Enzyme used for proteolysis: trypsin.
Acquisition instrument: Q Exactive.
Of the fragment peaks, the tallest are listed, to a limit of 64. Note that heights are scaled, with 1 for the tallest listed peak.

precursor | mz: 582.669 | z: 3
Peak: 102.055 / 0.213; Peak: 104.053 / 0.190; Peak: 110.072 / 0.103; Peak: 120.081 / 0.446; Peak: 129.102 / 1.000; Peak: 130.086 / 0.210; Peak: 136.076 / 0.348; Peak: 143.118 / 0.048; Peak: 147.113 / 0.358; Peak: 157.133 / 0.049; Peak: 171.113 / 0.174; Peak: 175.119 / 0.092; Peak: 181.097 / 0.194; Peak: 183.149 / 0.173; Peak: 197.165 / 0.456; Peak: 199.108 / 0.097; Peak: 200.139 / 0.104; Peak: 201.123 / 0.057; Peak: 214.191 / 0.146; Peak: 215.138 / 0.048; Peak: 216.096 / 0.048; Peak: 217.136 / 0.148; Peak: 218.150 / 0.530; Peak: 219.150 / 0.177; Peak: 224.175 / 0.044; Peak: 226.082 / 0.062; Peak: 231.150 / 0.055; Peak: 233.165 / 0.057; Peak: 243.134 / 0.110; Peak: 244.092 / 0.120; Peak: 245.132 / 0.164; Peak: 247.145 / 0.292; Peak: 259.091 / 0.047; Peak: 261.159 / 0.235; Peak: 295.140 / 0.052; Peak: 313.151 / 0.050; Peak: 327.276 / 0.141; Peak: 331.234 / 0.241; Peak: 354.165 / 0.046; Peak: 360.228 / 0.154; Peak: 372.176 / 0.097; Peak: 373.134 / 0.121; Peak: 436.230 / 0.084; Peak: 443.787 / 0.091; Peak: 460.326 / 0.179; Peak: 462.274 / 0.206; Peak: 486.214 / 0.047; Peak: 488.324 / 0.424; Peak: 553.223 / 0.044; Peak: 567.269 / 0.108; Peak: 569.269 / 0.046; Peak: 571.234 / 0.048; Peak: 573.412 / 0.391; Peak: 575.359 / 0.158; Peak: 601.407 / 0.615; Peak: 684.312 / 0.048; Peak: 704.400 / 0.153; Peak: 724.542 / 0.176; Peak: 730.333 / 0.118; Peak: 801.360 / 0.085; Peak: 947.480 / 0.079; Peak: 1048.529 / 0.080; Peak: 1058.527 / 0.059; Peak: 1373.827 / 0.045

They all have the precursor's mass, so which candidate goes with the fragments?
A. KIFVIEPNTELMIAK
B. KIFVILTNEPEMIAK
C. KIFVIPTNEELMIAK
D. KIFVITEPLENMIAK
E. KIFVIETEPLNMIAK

C, sequence KIFVIPTNEELMIAK. Series b and y, matched ions: 8 for A, 6 for B, 10 for C, 6 for D and 6 for E.

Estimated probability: 99%
Explained peaks:
  147.113 y1 +K
  218.150 y2 +A
  331.234 y3 +I
  462.274 y4 +M
  575.359 y5 +L
  704.400 y6 +E
  947.480 y8 +NE
  1048.529 y9 +T
  488.324 b4
  601.407 b5 +I
  129.102 y1-H2O
  130.086 y1-NH3
  200.139 y2-H2O
  201.123 y2-NH3
  224.175 b2-H2O
  214.191 a2
  460.326 a4
  573.412 a5
  295.140 internal-PTN-H2O
  313.151 internal-PTN
  354.165 internal-EEL-H2O
  360.228 internal-IFV
  372.176 internal-EEL
  373.134 internal-NEE
  571.234 internal-PTNEE
  102.055 immonium E
  104.053 immonium M
  120.081 immonium F